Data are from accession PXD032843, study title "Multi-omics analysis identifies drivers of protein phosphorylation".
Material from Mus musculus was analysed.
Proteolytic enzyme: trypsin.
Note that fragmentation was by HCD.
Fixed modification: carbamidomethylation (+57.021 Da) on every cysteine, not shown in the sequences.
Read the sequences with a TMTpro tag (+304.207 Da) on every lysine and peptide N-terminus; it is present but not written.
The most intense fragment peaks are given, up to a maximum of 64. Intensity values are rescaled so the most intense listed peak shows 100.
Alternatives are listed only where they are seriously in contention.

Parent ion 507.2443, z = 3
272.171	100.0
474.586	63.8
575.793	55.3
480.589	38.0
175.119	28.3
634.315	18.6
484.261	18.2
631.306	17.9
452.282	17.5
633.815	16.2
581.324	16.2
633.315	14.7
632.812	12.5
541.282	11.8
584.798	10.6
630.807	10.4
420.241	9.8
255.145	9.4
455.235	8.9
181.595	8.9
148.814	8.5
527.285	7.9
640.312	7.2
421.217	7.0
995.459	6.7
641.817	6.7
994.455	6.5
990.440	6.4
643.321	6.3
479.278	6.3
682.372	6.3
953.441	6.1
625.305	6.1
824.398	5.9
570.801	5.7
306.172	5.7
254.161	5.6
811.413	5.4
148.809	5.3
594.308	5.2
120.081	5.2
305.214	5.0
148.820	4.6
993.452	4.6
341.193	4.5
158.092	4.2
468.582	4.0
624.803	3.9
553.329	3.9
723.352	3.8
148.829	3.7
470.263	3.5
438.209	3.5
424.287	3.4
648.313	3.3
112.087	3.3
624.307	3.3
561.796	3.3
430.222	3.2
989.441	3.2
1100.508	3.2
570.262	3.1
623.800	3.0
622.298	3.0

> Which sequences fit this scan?
FETERNS(ph)PR, 99%

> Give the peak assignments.
112.087 immonium R-NH3; 120.081 immonium F; 158.092 y1-NH3; 175.119 y1; 254.161 y2-H2O; 255.145 y2-NH3; 272.171 y2; 305.214 whole tag; 306.172 y5-H3PO4 2+; 341.193 y3-H3PO4; 421.217 y7-H3PO4 2+; 424.287 a1; 452.282 b1; 455.235 y4-H3PO4; 474.586 parent-H3PO4 3+; 484.261 b5 2+; 541.282 b6 2+; 553.329 a2; 575.793 b7-H3PO4 2+; 581.324 b2; 682.372 b3; 811.413 b4